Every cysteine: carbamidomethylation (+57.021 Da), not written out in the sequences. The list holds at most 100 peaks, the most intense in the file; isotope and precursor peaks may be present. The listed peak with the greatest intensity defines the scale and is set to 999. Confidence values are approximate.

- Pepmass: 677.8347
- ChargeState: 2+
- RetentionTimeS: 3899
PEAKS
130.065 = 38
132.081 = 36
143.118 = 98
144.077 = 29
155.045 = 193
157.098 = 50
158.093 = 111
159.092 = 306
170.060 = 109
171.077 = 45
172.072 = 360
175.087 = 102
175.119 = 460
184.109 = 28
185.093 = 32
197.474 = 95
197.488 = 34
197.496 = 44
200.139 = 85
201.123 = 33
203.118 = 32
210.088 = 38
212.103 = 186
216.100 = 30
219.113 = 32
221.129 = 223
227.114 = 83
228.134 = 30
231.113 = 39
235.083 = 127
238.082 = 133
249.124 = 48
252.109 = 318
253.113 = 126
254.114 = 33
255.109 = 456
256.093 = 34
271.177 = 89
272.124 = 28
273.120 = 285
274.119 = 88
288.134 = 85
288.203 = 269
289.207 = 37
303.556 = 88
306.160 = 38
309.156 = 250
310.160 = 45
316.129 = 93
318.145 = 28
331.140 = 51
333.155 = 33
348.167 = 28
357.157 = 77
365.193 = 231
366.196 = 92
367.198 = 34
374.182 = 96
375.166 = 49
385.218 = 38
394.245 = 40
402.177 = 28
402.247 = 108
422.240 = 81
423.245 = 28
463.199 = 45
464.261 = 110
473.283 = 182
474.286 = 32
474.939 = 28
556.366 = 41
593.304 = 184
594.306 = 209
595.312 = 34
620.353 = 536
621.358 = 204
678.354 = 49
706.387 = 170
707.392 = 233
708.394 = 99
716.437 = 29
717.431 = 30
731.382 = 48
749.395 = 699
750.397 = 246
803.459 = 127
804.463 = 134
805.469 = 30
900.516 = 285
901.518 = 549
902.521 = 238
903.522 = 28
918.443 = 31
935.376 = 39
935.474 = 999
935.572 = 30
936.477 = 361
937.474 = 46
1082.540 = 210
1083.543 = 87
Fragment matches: a2 144.077, b2-NH3 155.045, y1-NH3 158.093, W immonium 159.092, b2 172.072, y1 175.119, internal NI-CO 200.139, internal NT 216.100, internal FA 219.113, internal TF-CO 221.129, internal NI 228.134, internal TF-H2O 231.113, internal TF 249.124, b3-H2O 255.109, b3-NH3 256.093, y2-NH3 271.177, b3 273.120, internal WE-CO 288.134, y2 288.203, y2 iso1 289.207, internal WE 316.129, internal FAN 333.155, y3-NH3 385.218, b4-H2O 402.177, y3 402.247, internal FWE 463.199, y4 473.283, y4 iso1 474.286, y5 620.353, y5 iso1 621.358, y6-H2O 731.382, y6 749.395, y6 iso1 750.397, y7-NH3 918.443, y7 935.474, y7 iso1 936.477, y7 iso2 937.474, y8 1082.540, y8 iso1 1083.543
Top hit: GNTFWEFANIR
Conf.: 99%
Modified residues: none
Intensity explained: 55%
Bonds covered: 9 of 10
From protein: Olfactomedin like 1 (OLFML1, F6QLR9)
Residues: 196-206
Organism: Equus caballus
Residues whose order the peaks leave open: G1-N2
Looks chimeric with: NHLVEIPPNLPSSLVELR/3 at m/z 676.38, with b2 252.109, b3 365.193, b4 464.261, b5 593.304, b6 706.387, y7 803.459, y8 900.516

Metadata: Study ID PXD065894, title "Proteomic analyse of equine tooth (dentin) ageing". Organism(s): Equus caballus. Sample details: material: dentin. Cleavage enzyme: trypsin. Spectra were acquired on Q Exactive HF.